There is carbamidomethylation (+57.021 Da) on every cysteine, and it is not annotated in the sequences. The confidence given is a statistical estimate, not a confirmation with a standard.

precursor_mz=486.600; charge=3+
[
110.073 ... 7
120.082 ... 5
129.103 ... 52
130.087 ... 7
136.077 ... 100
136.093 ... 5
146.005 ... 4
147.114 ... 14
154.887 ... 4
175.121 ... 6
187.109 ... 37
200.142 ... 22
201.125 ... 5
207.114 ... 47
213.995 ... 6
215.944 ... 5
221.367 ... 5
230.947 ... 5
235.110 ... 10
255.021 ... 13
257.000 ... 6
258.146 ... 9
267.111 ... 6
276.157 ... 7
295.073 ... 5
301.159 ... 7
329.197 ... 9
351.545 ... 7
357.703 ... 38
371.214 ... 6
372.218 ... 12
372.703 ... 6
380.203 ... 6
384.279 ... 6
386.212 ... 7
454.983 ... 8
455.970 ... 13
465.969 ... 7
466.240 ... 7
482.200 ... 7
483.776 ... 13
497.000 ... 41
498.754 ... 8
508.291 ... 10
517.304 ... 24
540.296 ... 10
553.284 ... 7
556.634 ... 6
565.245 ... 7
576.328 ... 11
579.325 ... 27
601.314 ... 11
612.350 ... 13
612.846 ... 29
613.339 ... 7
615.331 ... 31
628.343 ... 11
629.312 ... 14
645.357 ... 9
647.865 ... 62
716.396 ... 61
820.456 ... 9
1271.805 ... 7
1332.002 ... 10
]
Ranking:
  YAKEHLAQLQEK (prob. 0.99)
Modifications: none
Calculated mass: 1456.7674 Da
From protein: Phytanoyl-CoA hydroxylase-interacting protein (PHYHIP, Q92561)
Species: Homo sapiens
Precursor neutral mass: 1456.778 Da
Ion assignments:
147.114 y1
276.157 y2
517.304 y4
645.357 y5
716.396 y6
483.776 y8++
612.350 y10++
647.865 y11++
235.110 b2
629.312 b5
129.103 y1-H2O
130.087 y1-NH3
258.146 y2-H2O
386.212 y3-H2O
628.343 y5-NH3
207.114 a2
601.314 a5
200.142 internal-AK
267.111 internal-EH
508.291 internal-KEHL
110.073 Imm-H
136.077 Imm-Y

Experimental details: The analysed material came from Homo sapiens. Fragmentation by HCD.